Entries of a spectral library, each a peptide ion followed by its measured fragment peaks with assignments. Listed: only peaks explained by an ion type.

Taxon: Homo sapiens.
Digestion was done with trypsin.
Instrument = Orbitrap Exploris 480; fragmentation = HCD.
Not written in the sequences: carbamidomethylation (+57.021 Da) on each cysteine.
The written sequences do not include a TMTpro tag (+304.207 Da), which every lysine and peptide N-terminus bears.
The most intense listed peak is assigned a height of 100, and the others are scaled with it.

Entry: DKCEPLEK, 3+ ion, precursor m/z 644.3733
305.214 33 whole tag
420.240 33 b1
451.319 51 y1
506.789 9 b3++
571.311 37 b4++
580.361 33 y2
619.835 9 b5++
638.703 8 precursor-NH3+++
676.379 13 b6++
693.446 13 y3
740.900 18 b7++
756.439 14 y7++
756.940 14 y7++ iso1
790.497 100 y4
919.541 9 y5
1079.572 8 y6
1141.617 14 b4
1351.748 11 b6
1352.744 11 b6 iso1
Chance of being right: 99%